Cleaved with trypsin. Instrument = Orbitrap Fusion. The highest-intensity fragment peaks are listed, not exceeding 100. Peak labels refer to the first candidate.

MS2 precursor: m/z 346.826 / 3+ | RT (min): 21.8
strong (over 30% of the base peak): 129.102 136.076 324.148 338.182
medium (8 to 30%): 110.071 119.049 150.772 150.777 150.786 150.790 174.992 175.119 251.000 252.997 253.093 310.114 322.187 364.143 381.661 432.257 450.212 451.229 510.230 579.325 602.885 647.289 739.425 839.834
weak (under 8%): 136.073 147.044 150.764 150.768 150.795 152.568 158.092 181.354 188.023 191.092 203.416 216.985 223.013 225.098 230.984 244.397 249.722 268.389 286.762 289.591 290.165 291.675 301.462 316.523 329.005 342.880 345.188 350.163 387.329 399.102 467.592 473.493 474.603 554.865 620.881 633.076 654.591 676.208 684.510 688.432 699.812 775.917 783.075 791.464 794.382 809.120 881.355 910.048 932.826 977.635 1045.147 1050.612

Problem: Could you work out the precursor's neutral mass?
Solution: By the relation M = (m/z − 1.00728) × 3, M is 1037.456 Da.

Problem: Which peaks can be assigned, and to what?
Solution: [(110.071, "imm(H)"), (136.076, "imm(Y)"), (158.092, "y(1)-NH3"), (175.119, "y(1)"), (310.114, "int DHG"), (324.148, "y(5) 2+"), (338.182, "y(2)"), (381.661, "y(6) 2+"), (510.230, "y(4)"), (647.289, "y(5)")]

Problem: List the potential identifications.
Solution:
1. YIDHGDYR | 99%

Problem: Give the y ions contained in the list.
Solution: y1, y2, y4, y5 and y6.

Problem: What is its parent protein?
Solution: 1-deoxy-D-xylulose-5-phosphate synthase (dxs, O81954), residues 691 to 698.